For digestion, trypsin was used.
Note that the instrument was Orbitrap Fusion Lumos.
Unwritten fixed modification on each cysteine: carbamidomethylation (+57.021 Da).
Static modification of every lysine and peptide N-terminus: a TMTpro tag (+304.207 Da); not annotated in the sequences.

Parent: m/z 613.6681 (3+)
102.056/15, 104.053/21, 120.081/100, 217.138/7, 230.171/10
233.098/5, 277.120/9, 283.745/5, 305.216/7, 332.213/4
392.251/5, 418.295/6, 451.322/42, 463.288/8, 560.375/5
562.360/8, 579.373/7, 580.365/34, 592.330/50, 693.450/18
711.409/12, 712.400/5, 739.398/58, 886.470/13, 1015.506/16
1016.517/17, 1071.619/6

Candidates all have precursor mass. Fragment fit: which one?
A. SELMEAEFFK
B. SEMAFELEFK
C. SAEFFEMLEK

The peptide is SAEFFEMLEK (C). b and y ions matched in the spectrum: 2 for A, 2 for B and 9 for C.

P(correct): 0.99
Peak identities: 451.322 y1 | 580.365 y2 | 693.450 y3 | 392.251 b1 | 463.288 b2 | 592.330 b3 | 739.398 b4 | 886.470 b5 | 1015.506 b6 | 562.360 y2-H2O | 711.409 a4 | 277.120 internal EF | 102.056 E immonium | 104.053 M immonium | 120.081 F immonium | 305.216 intact tag | 1016.517 b6 iso1